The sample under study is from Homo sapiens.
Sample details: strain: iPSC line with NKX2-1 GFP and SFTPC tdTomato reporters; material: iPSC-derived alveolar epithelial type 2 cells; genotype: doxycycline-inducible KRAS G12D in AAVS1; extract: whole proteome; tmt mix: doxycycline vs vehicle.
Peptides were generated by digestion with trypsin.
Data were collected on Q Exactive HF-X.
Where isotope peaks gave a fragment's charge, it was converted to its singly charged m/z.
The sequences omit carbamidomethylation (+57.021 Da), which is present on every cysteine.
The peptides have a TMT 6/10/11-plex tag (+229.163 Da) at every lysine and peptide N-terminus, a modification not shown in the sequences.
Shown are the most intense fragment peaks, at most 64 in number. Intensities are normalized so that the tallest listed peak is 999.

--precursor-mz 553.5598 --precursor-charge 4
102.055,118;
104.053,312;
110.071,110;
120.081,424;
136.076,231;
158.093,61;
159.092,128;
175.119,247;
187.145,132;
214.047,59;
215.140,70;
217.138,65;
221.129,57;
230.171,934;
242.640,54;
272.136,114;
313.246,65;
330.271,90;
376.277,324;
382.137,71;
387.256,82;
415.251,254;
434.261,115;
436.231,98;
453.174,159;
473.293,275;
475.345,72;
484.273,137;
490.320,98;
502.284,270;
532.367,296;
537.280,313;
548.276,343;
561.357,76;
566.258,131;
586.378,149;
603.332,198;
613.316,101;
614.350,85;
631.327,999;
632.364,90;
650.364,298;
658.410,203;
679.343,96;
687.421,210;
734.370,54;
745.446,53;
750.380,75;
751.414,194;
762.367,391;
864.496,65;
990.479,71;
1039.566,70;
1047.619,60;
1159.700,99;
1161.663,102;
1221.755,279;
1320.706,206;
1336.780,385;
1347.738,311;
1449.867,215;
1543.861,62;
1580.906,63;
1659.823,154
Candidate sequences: {"NASEMIDKLTLTFNR": "firm, 99%"}
Modified residues: only the fixed ones; Molecular formula: C91[13C]8H165N23[15N]2O29S; Monoisotopic mass: 2210.2135 Da; Explained intensity: 67%; Cleavages seen: 12 of 14; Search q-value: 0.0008; Source protein: ATP synthase F(1) complex subunit gamma, mitochondrial (ATP5F1C, P36542); Position in protein: 263-277; Precursor neutral mass: 2210.210 Da
Identified fragments: 175.119 y1; 436.231 y3; 537.280 y4; 650.364 y5; 751.414 y6; 864.496 y7; 1221.755 y8; 1336.780 y9; 1449.867 y10; 1580.906 y11; 415.251 b2; 502.284 b3; 631.327 b4; 762.367 b5; 990.479 b7; 1347.738 b8; 158.093 y1-NH3; 272.136 y2-NH3; 484.273 b3-H2O; 613.316 b4-H2O; 1543.861 b10-H2O; 387.256 a2; 603.332 a4; 734.370 a5; 187.145 LT-CO internal; 215.140 LT internal; 473.293 DK internal; 586.378 IDK internal; 687.421 DKLT internal; 102.055 E immonium; 104.053 M immonium; 120.081 F immonium; 230.171 whole tag